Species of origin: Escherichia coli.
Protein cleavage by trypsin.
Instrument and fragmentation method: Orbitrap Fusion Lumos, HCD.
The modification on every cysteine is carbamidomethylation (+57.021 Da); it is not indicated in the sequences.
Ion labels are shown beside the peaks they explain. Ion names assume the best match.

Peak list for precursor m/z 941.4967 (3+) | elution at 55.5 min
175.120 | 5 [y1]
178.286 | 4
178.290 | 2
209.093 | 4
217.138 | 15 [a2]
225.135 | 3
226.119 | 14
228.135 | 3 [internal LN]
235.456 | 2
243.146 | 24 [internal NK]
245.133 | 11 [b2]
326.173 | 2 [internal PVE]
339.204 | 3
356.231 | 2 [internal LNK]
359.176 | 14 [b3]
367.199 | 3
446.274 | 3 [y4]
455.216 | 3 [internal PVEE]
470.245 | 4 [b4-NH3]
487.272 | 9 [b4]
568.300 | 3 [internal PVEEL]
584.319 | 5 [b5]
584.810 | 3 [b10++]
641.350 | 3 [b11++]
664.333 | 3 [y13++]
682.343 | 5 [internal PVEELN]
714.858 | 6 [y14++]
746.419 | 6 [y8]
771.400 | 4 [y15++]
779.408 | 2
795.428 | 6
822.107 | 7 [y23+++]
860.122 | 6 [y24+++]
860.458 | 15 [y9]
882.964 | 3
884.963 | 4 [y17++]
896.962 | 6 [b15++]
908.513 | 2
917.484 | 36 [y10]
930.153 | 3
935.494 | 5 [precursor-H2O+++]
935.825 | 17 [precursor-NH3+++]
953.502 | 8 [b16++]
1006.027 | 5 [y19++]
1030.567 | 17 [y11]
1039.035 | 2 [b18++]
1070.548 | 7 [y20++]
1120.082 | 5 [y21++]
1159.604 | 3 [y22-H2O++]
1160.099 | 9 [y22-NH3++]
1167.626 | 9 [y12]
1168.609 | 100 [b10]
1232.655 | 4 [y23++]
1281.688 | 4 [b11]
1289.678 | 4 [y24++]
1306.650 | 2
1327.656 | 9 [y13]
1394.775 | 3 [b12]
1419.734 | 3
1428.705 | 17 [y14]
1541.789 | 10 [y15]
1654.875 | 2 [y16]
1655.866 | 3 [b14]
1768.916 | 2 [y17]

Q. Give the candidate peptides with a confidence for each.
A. MLNKPVEELNIITCHLGNGGSVSAIR
Match probability: 99%